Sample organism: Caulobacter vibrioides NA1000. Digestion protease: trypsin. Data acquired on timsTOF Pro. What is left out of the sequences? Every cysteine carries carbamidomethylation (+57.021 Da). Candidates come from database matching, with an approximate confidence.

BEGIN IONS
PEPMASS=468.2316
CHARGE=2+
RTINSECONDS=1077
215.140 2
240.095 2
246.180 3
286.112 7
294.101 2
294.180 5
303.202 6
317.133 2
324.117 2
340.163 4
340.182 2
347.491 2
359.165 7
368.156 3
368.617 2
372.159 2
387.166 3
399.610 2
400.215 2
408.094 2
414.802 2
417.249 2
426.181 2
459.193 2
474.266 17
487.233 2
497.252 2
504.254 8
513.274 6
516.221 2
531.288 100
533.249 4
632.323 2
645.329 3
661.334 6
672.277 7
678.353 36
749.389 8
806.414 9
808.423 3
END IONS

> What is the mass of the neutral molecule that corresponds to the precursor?
934.449 Da; that is (m/z − 1.00728) times 2.

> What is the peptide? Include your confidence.
EGAFGGNGVK
Confidence: 99%

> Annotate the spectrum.
* 531.288 = y6
* 678.353 = y7
* 474.266 = y5
* 806.414 = y9
* 749.389 = y8
* 286.112 = internal GGNG
* 672.277 = b8-H2O
* 661.334 = y7-NH3
* 303.202 = y3
* 387.166 = b4-H2O
* 246.180 = y2
* 417.249 = y4
* 400.215 = y4-NH3
* 240.095 = b3-H2O